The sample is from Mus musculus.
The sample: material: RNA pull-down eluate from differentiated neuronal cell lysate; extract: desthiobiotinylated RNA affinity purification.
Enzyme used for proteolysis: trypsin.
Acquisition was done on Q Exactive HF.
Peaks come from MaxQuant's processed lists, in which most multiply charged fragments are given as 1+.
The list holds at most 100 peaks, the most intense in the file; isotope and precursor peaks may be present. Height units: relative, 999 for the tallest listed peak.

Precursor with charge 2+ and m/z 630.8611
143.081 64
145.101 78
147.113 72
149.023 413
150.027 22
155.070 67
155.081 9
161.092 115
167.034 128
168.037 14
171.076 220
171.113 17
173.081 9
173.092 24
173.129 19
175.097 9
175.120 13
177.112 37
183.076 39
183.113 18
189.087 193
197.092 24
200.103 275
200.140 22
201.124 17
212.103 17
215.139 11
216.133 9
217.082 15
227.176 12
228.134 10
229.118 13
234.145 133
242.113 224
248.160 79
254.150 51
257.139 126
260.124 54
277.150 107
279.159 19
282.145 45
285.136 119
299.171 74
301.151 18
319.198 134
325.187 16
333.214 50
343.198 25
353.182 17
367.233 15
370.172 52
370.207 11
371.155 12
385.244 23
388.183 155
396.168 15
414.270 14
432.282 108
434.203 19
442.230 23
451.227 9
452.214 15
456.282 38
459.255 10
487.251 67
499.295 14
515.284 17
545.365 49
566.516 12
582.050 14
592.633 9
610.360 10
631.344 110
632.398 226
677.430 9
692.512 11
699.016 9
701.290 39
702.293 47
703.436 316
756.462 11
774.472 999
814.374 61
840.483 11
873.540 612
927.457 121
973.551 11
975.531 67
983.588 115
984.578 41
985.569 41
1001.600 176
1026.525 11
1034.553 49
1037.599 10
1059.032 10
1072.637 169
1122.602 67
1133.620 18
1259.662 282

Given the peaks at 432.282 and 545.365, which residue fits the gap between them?
Here the gap is 113.083, a match for leucine or isoleucine (L/I) with its residue mass of 113.084.

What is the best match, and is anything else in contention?
STAQVAASLLATK
Reliability: high

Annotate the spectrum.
{"147.113": "y(1)", "248.160": "y(2)", "319.198": "y(3)", "432.282": "y(4)", "545.365": "y(5)", "703.436": "y(7)", "774.472": "y(8)", "873.540": "y(9)", "1001.600": "y(10)", "1072.637": "y(11)", "189.087": "b(2)", "260.124": "b(3)", "388.183": "b(4)", "487.251": "b(5)", "414.270": "y(4)-H2O", "756.462": "y(8)-H2O", "983.588": "y(10)-H2O", "984.578": "y(10)-NH3", "171.076": "b(2)-H2O", "242.113": "b(3)-H2O", "370.172": "b(4)-H2O", "371.155": "b(4)-NH3", "161.092": "a(2)", "459.255": "a(5)", "143.081": "int(AA)", "155.081": "int(TA-H2O)", "171.113": "int(VA)", "173.092": "int(TA)", "173.129": "int(SL-CO)", "183.113": "int(SL-H2O)", "200.103": "int(AQ)", "200.140": "int(QV-CO)", "201.124": "int(SL)", "227.176": "int(LL)", "228.134": "int(QV)", "299.171": "int(AQV)", "301.151": "int(TAQ)", "343.198": "int(AASL)", "370.207": "int(AQVA)", "385.244": "int(ASLL)"}

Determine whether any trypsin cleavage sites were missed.
Zero missed sites.

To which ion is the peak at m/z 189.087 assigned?
m/z: 189.087 | Ion: b(2) | Description: the first 2 residues (ST), charge 1+

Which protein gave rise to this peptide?
CDKN2A-interacting protein (Cdkn2aip, Q8BI72), residues 355 to 367.

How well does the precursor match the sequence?
The m/z should be 630.8615 in theory, so the error is -0.7 ppm.